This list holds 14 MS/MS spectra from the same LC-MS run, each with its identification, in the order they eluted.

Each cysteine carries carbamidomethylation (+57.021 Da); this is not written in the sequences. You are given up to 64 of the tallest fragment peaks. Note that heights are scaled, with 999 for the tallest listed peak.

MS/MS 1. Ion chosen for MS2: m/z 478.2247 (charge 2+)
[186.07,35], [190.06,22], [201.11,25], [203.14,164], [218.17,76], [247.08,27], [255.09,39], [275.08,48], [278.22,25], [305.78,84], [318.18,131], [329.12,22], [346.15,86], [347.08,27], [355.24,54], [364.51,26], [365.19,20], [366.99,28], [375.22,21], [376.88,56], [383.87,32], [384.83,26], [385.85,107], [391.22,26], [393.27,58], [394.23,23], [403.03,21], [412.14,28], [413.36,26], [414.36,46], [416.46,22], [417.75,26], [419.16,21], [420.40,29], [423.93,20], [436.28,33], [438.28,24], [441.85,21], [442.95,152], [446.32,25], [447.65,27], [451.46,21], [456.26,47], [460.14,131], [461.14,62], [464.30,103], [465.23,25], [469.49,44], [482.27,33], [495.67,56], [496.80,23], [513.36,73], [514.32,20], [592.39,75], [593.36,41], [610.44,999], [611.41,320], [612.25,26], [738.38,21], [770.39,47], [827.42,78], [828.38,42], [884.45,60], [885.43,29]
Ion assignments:
y2: 218.17
y3: 355.24
y4: 456.26
y5: 513.36
y6: 610.44
y6^2: 305.78
y7: 770.39
y7^2: 385.85
y8: 827.42
y9: 884.45
y9^2: 442.95
b3: 186.07
b4: 346.15
b8: 738.38
y2-NH3: 201.11
y4-H2O: 438.28
y6-H2O: 592.39
b6-H2O: 482.27
a4: 318.18
y5 M+1: 514.32
y6 M+1: 611.41
y8 M+1: 828.38
y9 M+1: 885.43
Match: AGGCPGTHAK
Match probability: 99%
Mods: only the fixed ones; Monoisotopic mass: 954.4341 Da

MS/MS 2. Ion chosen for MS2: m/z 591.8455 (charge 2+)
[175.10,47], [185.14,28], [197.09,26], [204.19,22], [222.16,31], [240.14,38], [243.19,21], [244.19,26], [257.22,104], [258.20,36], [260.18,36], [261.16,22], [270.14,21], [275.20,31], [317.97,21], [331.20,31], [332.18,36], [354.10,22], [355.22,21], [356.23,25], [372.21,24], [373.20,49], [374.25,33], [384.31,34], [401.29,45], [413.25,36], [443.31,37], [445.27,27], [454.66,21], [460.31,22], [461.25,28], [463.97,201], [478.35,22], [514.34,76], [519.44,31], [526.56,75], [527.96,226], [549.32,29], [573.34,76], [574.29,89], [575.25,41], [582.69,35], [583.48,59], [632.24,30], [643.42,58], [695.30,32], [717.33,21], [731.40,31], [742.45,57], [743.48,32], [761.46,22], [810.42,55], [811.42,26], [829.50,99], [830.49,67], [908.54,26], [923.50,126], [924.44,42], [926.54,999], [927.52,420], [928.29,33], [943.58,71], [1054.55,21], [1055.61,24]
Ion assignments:
y1: 175.10
y3: 401.29
y4: 514.34
y5: 643.42
y6: 742.45
y7: 829.50
y8: 926.54
y8^2: 463.97
y9: 1054.55
y9^2: 527.96
b2: 257.22
y3-NH3: 384.31
y8-H2O: 908.54
b2-NH3: 240.14
a4: 413.25
y6 M+1: 743.48
y7 M+1: 830.49
y8 M+1: 927.52
Match: KKPSVEIPER
Match probability: 99%
Mods: none; Monoisotopic mass: 1181.6768 Da

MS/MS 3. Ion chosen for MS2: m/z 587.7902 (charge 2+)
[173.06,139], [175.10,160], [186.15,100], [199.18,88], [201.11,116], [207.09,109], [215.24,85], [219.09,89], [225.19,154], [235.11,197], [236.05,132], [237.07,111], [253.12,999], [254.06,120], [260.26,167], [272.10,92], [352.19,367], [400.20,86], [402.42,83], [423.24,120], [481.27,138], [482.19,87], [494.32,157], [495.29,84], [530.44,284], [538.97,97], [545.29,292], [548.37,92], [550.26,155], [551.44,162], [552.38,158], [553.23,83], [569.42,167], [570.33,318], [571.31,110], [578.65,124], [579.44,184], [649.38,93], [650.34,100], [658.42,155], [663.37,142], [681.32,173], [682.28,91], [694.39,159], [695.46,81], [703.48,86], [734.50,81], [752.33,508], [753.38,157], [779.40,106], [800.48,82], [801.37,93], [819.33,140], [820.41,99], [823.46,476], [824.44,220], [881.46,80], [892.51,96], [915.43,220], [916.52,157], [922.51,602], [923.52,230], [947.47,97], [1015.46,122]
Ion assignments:
y2: 260.26
y3: 423.24
y4: 494.32
y6: 694.39
y7: 823.46
y8: 922.51
y9^2: 530.44
b2: 253.12
b3: 352.19
b4: 481.27
b6: 681.32
b7: 752.33
b8: 915.43
b2-H2O: 235.11
b6-H2O: 663.37
a2: 225.19
b6 M+1: 682.28
y6 M+1: 695.46
b7 M+1: 753.38
y7 M+1: 824.44
b8 M+1: 916.52
y8 M+1: 923.52
Match: DHVEAEAYIK
Match probability: 99%
Mods: none; Monoisotopic mass: 1173.5666 Da

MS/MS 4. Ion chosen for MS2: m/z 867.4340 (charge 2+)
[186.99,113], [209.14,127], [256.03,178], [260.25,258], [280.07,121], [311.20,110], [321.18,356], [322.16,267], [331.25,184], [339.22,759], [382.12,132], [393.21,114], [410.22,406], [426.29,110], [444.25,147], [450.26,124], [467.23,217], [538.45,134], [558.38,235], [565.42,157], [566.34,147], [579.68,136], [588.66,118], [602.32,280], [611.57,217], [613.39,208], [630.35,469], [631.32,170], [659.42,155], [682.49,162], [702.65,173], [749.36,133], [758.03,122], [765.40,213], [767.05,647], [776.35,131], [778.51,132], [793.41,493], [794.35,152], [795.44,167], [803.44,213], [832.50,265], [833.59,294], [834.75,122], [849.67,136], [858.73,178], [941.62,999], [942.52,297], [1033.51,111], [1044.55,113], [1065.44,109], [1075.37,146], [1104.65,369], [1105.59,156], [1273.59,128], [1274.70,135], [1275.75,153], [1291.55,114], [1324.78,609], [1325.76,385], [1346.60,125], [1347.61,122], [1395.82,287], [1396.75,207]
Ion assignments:
y2: 260.25
y3: 331.25
y4: 444.25
y5: 558.38
y6: 659.42
y9: 941.62
y10: 1104.65
y12: 1324.78
y13: 1395.82
y14^2: 767.05
b3: 339.22
b4: 410.22
b5: 467.23
b6: 630.35
b7: 793.41
b10: 1075.37
b10^2: 538.45
y4-H2O: 426.29
b3-H2O: 321.18
b4-NH3: 393.21
b5-NH3: 450.26
b6-NH3: 613.39
b7-NH3: 776.35
b12-NH3: 1273.59
a3: 311.20
a6: 602.32
a7: 765.40
parent-H2O^2: 858.73
b6 M+1: 631.32
b7 M+1: 794.35
y9 M+1: 942.52
y10 M+1: 1105.59
y12 M+1: 1325.76
y13 M+1: 1396.75
Match: SNHAGYYPNATNIALK
Match probability: 99%
Mods: none; Monoisotopic mass: 1732.8533 Da

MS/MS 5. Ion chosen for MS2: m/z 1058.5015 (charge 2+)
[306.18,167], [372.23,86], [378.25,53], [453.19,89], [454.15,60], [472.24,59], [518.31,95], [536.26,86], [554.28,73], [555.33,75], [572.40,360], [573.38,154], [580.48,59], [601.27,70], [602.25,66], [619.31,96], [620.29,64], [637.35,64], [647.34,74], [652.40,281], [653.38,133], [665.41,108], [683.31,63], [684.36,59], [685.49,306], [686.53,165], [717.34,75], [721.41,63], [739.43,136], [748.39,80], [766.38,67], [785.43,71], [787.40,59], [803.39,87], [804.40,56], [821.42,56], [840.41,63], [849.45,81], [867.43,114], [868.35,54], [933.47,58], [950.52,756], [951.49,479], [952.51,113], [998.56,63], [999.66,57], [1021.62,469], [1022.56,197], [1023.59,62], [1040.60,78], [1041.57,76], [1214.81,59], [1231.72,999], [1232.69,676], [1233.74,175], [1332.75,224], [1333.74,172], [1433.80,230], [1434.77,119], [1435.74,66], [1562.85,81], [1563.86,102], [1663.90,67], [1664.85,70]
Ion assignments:
y5: 555.33
y6: 652.40
y7: 739.43
y9: 950.52
y10: 1021.62
y12: 1231.72
y13: 1332.75
y14: 1433.80
y14^2: 717.34
y15: 1562.85
y16: 1663.90
b3: 306.18
b4: 453.19
b5: 554.28
b6: 683.31
y7-H2O: 721.41
y9-NH3: 933.47
y12-NH3: 1214.81
b5-H2O: 536.26
b6-H2O: 665.41
b7-H2O: 766.38
b8-H2O: 867.43
y6 M+1: 653.38
b8-H2O M+1: 868.35
y9 M+1: 951.49
y10 M+1: 1022.56
y12 M+1: 1232.69
y13 M+1: 1333.74
y14 M+1: 1434.77
y16 M+1: 1664.85
Match: TGM(ox)FTETTPIAPNSPYSASK
Match probability: 99%
Mods: oxidation on M3; Monoisotopic mass: 2114.9830 Da

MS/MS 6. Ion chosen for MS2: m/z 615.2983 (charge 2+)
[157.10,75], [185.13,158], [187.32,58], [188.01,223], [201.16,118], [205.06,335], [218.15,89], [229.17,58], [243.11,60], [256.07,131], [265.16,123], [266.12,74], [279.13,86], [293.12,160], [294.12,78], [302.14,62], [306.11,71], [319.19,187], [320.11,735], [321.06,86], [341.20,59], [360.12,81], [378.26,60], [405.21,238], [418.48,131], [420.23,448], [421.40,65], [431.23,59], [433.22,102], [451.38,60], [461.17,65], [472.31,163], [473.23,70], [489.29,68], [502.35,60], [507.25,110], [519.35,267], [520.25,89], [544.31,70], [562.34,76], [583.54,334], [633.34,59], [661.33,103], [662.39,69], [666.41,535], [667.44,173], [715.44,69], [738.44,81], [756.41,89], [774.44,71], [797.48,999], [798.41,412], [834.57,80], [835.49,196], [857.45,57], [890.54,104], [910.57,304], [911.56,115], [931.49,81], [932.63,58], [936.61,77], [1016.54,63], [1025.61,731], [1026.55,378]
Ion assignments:
y2: 218.15
y3: 319.19
y4: 420.23
y5: 519.35
y6: 666.41
y7: 797.48
y8: 910.57
y9: 1025.61
b2: 205.06
b3: 320.11
b4: 433.22
y2-NH3: 201.16
y5-NH3: 502.35
b3-H2O: 302.14
a4: 405.21
y4 M+1: 421.40
y5 M+1: 520.25
y6 M+1: 667.44
y7 M+1: 798.41
y8 M+1: 911.56
y9 M+1: 1026.55
Match: GM(ox)DIMFVTTAK
Match probability: 99%
Mods: oxidation on M2; Monoisotopic mass: 1228.5832 Da

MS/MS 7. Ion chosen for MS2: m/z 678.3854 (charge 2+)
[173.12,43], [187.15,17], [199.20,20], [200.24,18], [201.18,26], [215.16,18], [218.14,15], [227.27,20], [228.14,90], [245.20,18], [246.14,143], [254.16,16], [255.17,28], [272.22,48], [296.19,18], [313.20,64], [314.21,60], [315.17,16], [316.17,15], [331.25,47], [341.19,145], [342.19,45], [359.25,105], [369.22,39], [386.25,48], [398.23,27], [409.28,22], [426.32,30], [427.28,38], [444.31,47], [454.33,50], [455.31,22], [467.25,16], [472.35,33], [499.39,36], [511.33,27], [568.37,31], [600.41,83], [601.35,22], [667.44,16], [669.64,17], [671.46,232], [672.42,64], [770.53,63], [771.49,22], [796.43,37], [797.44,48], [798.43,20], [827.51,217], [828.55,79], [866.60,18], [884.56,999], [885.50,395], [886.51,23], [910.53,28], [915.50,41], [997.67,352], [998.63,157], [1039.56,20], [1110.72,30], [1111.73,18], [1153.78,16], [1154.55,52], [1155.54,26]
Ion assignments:
y2: 272.22
y3: 386.25
y4: 499.39
y5: 600.41
y6: 671.46
y7: 770.53
y8: 827.51
y9: 884.56
y10: 997.67
y11: 1110.72
b3: 246.14
b4: 359.25
b5: 472.35
y2-NH3: 255.17
y3-NH3: 369.22
b3-H2O: 228.14
b4-H2O: 341.19
b5-H2O: 454.33
b6-H2O: 511.33
b7-H2O: 568.37
b8-H2O: 667.44
a3: 218.14
a4: 331.25
a5: 444.31
y5 M+1: 601.35
y6 M+1: 672.42
y7 M+1: 771.49
y8 M+1: 828.55
y9 M+1: 885.50
y10 M+1: 998.63
y11 M+1: 1111.73
Match: SGTLLGGVATINPR
Match probability: 99%
Mods: none; Monoisotopic mass: 1354.7569 Da

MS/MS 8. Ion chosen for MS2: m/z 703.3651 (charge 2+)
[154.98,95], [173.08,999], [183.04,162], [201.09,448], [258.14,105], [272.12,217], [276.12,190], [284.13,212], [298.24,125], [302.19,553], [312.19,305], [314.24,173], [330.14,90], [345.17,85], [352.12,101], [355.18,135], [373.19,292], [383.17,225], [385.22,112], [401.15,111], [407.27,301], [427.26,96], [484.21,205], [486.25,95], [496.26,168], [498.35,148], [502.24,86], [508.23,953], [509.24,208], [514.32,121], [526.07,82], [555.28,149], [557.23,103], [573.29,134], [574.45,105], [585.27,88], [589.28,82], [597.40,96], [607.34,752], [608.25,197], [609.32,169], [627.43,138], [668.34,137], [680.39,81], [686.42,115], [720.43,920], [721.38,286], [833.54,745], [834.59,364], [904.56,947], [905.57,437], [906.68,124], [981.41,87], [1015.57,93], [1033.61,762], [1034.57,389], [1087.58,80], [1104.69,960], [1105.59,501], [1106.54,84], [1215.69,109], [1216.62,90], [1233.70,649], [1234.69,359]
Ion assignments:
y2: 276.12
y3: 407.27
y4: 508.23
y5: 607.34
y6: 720.43
y7: 833.54
y8: 904.56
y9: 1033.61
y10: 1104.69
y11: 1233.70
b2: 173.08
b3: 302.19
b4: 373.19
b5: 502.24
b6: 573.29
b7: 686.42
y2-H2O: 258.14
y9-H2O: 1015.57
y10-NH3: 1087.58
y11-H2O: 1215.69
b3-H2O: 284.13
b4-H2O: 355.18
b5-H2O: 484.21
b6-H2O: 555.28
b7-H2O: 668.34
a4: 345.17
y4 M+1: 509.24
y5 M+1: 608.25
y6 M+1: 721.38
y7 M+1: 834.59
y8 M+1: 905.57
y9 M+1: 1034.57
y10 M+1: 1105.59
y11 M+1: 1234.69
Match: TAEAEALLVTMEK
Match probability: 99%
Mods: none; Monoisotopic mass: 1404.7170 Da

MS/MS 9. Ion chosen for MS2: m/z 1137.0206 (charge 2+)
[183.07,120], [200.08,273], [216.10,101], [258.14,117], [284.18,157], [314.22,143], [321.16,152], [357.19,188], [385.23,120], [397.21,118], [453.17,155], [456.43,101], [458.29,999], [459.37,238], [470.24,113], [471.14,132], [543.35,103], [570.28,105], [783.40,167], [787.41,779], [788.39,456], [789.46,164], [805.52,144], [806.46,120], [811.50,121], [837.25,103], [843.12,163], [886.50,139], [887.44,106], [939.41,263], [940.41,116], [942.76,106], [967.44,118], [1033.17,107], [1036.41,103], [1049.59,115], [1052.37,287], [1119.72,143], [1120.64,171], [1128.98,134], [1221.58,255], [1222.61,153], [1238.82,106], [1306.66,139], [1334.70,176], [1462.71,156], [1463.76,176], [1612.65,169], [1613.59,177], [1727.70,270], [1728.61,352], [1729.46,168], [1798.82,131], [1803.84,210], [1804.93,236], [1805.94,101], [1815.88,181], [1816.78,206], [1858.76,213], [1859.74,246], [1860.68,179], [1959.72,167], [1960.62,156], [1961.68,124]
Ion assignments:
y4: 458.29
y7: 805.52
y10: 1221.58
y11: 1334.70
y12: 1462.71
b4: 357.19
b8: 811.50
b9: 939.41
b16: 1815.88
y7-H2O: 787.41
b5-H2O: 470.24
b16-NH3: 1798.82
a3: 200.08
a8: 783.40
b10 or y18^2: 1052.37
y4 M+1: 459.37
y7-H2O M+1: 788.39
b9 M+1: 940.41
y10 M+1: 1222.61
y12 M+1: 1463.76
b16 M+1: 1816.78
Match: GLGEMDAHQLWETTMDPSVR
Match probability: 90%
Mods: none; Monoisotopic mass: 2272.0253 Da

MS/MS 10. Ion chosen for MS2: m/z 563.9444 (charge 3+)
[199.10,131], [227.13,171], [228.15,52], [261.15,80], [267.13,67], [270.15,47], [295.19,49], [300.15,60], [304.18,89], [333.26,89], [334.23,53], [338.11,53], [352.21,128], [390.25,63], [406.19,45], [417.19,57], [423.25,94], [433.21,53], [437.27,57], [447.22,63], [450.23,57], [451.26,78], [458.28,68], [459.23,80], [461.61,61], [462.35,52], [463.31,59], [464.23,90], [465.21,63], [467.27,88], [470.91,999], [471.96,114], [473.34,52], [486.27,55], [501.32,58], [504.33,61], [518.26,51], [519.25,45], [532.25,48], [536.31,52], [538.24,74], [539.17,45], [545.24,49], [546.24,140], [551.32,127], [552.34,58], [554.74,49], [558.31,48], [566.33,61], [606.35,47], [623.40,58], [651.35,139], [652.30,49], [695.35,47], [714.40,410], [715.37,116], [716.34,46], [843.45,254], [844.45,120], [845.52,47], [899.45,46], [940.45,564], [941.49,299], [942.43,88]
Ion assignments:
y3: 333.26
y4: 464.23
y5: 551.32
y6: 714.40
y7: 843.45
y8: 940.45
y8^2: 470.91
b3: 300.15
b6: 651.35
y5 M+1: 552.34
b6 M+1: 652.30
y6 M+1: 715.37
y7 M+1: 844.45
y8 M+1: 941.49
Match: LADFFGVPEYSMSVK
Match probability: 99%
Mods: none; Monoisotopic mass: 1688.8120 Da

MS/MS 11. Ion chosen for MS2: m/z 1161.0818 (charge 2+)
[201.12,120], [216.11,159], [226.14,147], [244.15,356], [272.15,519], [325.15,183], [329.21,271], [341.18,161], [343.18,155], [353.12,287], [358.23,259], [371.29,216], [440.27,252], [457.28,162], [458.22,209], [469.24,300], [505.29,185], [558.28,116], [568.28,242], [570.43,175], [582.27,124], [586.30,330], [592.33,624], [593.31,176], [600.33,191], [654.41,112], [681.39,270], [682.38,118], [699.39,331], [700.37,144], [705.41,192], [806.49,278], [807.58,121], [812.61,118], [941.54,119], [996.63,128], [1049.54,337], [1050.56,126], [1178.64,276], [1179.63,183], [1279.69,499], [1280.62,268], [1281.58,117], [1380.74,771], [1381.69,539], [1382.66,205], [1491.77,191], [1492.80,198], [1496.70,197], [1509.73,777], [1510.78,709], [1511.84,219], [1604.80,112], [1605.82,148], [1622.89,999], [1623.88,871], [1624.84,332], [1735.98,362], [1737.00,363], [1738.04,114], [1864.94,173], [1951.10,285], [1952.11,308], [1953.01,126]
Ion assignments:
y3: 358.23
y4: 505.29
y5: 592.33
y6: 705.41
y7: 806.49
y9: 1049.54
y10: 1178.64
y11: 1279.69
y12: 1380.74
y13: 1509.73
y14: 1622.89
y15: 1735.98
y17: 1951.10
b2: 201.12
b3: 272.15
b4: 371.29
b5: 458.22
b6: 586.30
b7: 699.39
b8: 812.61
b9: 941.54
y2-H2O: 226.14
y3-NH3: 341.18
y13-H2O: 1491.77
y13-NH3: 1492.80
y14-H2O: 1604.80
y14-NH3: 1605.82
b4-H2O: 353.12
b5-H2O: 440.27
b6-H2O: 568.28
b7-H2O: 681.39
a4: 343.18
a6: 558.28
y2 or a3: 244.15
y5 M+1: 593.31
b7 M+1: 700.37
y7 M+1: 807.58
y9 M+1: 1050.56
y10 M+1: 1179.63
y11 M+1: 1280.62
y12 M+1: 1381.69
y13 M+1: 1510.78
y14 M+1: 1623.88
y15 M+1: 1737.00
y17 M+1: 1952.11
Match: EAAVSQILETTENETLSFNPK
Match probability: 99%
Mods: none; Monoisotopic mass: 2320.1434 Da

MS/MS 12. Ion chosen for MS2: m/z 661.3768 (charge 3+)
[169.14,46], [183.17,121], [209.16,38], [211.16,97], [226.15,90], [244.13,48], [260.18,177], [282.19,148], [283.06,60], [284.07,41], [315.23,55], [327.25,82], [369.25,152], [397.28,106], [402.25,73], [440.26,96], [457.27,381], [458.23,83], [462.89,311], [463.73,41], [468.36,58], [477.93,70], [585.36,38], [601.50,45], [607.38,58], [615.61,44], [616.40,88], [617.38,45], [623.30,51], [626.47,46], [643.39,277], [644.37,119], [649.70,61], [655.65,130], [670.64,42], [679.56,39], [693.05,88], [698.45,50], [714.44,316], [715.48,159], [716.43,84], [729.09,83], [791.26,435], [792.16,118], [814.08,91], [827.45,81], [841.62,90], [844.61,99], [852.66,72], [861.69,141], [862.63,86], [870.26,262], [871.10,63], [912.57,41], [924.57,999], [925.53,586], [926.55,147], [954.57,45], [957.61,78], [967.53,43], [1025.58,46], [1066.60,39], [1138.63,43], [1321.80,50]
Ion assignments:
y2: 260.18
y5: 601.50
y7: 844.61
y8: 957.61
y12^2: 693.05
y14^2: 791.26
y16^2: 870.26
y17^3: 623.30
b2: 244.13
b4: 402.25
b9: 912.57
b10: 1025.58
b11: 1138.63
y6-H2O: 698.45
y7-NH3: 827.45
b2-H2O: 226.15
y15^2 or b8: 841.62
parent-H2O^3: 655.65
Match: DKGTPVNEALIKDILDIK
Match probability: 99%
Mods: none; Monoisotopic mass: 1981.1096 Da

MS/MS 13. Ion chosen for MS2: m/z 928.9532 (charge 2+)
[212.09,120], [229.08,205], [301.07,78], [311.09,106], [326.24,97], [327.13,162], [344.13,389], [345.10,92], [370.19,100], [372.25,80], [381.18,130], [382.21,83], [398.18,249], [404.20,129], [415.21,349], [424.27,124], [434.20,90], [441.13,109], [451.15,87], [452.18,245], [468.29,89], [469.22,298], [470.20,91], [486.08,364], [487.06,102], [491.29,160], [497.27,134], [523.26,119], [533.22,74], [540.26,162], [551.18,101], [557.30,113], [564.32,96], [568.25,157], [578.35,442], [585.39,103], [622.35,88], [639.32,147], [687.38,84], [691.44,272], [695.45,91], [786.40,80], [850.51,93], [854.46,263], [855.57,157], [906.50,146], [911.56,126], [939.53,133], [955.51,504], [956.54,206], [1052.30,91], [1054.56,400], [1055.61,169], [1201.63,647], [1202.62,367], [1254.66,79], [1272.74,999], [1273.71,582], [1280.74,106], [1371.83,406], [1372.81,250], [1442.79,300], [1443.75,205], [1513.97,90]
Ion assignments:
y4: 404.20
y5: 491.29
y6: 578.35
y7: 691.44
y8: 854.46
y9: 955.51
y10: 1054.56
y11: 1201.63
y12: 1272.74
y13: 1371.83
y14: 1442.79
y15: 1513.97
b2: 229.08
b3: 344.13
b4: 415.21
b5: 486.08
b6: 585.39
y12-H2O: 1254.66
b2-NH3: 212.09
b3-H2O: 326.24
b3-NH3: 327.13
b4-NH3: 398.18
b5-H2O: 468.29
b5-NH3: 469.22
b6-NH3: 568.25
b7-NH3: 639.32
b8-NH3: 786.40
a6: 557.30
b5-NH3 M+1: 470.20
b5 M+1: 487.06
y8 M+1: 855.57
y9 M+1: 956.54
y10 M+1: 1055.61
y11 M+1: 1202.62
y12 M+1: 1273.71
y13 M+1: 1372.81
y14 M+1: 1443.75
Match: NNDAAVAFVTYLSSDAAK
Match probability: 99%
Mods: none; Monoisotopic mass: 1855.8952 Da

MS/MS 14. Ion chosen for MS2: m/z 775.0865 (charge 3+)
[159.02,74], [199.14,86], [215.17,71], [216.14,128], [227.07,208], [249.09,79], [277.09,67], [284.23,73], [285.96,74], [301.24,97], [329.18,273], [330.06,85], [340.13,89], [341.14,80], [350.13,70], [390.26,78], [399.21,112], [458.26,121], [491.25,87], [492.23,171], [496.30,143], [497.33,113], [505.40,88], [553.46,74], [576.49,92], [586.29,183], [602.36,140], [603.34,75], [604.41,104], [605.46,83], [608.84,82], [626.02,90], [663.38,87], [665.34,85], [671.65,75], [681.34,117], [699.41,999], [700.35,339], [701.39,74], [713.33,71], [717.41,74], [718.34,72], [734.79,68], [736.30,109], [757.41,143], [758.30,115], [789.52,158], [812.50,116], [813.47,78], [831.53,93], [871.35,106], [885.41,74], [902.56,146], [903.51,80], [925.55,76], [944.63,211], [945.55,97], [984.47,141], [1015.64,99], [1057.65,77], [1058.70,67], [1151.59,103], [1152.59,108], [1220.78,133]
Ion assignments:
y6: 602.36
y7: 699.41
y8: 812.50
y9: 925.55
y11: 1151.59
y11^2: 576.49
b5: 604.41
b6: 717.41
y3-H2O: 301.24
y7-H2O: 681.34
a10: 1057.65
b4 or y5: 505.40
y7 M+1: 700.35
y8 M+1: 813.47
Match: ILYDVLATPVSPELLPPDADGK
Match probability: 99%
Mods: none; Monoisotopic mass: 2322.2359 Da

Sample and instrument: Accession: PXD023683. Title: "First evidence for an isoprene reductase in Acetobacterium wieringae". Conditions of this sample: organism: enrichment culture (Acetobacterium wieringae and Comamonas sp.); material: cells; medium: H2/bicarbonate minimal medium; treatment: isoprene; time: 10 days. Proteins were cut into peptides with trypsin. Spectra were acquired by HCD fragmentation; the instrument was Orbitrap Fusion Lumos. Fragments were measured at unit resolution, so match them within 0.5 m/z.